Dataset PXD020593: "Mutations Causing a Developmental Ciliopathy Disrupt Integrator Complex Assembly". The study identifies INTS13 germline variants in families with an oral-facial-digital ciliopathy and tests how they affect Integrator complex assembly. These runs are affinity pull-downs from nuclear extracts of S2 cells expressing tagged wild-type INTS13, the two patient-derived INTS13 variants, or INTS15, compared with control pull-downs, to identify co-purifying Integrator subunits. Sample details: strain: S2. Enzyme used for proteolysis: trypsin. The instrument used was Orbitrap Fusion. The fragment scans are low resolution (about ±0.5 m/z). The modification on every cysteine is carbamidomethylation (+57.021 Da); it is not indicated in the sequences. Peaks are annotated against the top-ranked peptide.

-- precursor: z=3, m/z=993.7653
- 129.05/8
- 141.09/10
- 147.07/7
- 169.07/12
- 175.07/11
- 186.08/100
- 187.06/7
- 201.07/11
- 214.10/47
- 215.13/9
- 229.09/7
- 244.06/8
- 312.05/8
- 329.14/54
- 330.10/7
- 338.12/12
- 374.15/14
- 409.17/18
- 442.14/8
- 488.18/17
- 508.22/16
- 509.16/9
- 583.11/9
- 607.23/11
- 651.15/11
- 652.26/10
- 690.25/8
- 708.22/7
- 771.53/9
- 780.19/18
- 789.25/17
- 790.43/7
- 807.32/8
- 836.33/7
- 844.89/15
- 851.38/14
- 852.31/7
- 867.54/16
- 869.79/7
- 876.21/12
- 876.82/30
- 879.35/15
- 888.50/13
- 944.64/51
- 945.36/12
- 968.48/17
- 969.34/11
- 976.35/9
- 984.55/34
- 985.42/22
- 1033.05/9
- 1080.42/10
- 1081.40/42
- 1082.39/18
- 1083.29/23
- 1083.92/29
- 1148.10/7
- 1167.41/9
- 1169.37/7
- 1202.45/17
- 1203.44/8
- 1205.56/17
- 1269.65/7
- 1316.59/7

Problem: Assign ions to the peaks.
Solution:
129.05,y1-H2O+
147.07,y1+
186.08,a2+
214.10,b2+
312.05,b3-NH3+
329.14,b3+
374.15,y4+
442.14,b4+
488.18,y5+
651.15,y6+
844.89,y15++
851.38,y8+
852.31,y8+ iso1
879.35,y16-H2O++
888.50,y16++
968.48,y17++
1033.05,y18++
1080.42,y10+
1083.92,y19++
1148.10,y20++
1167.41,y11+
1269.65,y22++

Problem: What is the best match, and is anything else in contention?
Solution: NVDIENETECSDDYKSNDSLYNGGLK (0.99)

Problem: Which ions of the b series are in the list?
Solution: b2, b3 and b4.

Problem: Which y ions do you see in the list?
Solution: y1, y4, y5, y6, y8, y10, y11, y15, y16, y17, y18, y19, y20 and y22.

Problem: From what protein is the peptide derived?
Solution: Uncharacterized protein, isoform B (Ankrd11, Q8IQI3, Drosophila melanogaster), residues 197 to 222; number of other genes with the same peptide: 1.